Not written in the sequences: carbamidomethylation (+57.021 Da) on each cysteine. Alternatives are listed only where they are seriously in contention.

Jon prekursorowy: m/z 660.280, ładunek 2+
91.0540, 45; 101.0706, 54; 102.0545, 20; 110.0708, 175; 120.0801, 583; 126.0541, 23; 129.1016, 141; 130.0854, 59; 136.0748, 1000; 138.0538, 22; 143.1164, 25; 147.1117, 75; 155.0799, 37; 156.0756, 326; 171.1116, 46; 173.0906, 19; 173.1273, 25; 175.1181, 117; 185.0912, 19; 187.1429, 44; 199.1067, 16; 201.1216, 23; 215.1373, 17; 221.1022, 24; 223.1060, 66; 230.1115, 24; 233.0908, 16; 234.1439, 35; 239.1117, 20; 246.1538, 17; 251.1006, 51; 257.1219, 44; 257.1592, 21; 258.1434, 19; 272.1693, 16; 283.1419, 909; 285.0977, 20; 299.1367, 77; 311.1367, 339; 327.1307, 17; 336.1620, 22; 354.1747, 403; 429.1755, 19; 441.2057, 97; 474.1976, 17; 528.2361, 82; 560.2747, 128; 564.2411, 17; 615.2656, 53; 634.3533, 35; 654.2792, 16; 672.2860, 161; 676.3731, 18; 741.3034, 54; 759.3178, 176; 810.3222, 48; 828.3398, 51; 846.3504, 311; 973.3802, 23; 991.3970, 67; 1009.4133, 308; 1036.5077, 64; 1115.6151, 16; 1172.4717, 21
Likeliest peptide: FYYSSGSSSPTH
Conf.: secure, 99%
PTMs: none | Elemental formula: C59H78N14O21 | Monoisotopic mass: 1318.5466 Da | Share of listed intensity explained: 81% | Bond coverage: 11 of 11 | From protein: Claudin-11 (Cldn11, Q60771) | Protein positions: 190-201 | Protein's organism: Mus musculus | Neutral mass: 1318.545 Da | Termini: one end was not made by the enzyme
Marked peaks:
156.0756,y1
257.1219,y2
354.1747,y3
441.2057,y4
528.2361,y5
615.2656,y6
672.2860,y7
759.3178,y8
846.3504,y9
1009.4133,y10
1172.4717,y11
311.1367,b2
474.1976,b3
239.1117,y2-H2O
336.1620,y3-H2O
299.1367,y6-H2O 2+
654.2792,y7-H2O
741.3034,y8-H2O
828.3398,y9-H2O
991.3970,y10-H2O
283.1419,a2
171.1116,internal-PT-CO
185.0912,internal-SP
199.1067,internal-PT
223.1060,internal-YS-CO
233.0908,internal-YS-H2O
251.1006,internal-YS
327.1307,internal-YY
110.0708,H immonium
120.0801,F immonium
136.0748,Y immonium

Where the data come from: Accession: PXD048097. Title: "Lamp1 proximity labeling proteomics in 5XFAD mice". Derived from Mus musculus. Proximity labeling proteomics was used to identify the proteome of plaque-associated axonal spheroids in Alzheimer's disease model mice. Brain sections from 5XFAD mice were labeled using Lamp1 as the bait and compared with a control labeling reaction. Conditions of this sample: treatment: proximity labeling with Lamp1 bait. Digestion protease: trypsin. Peptides were fragmented with HCD and the spectra were recorded on Q Exactive.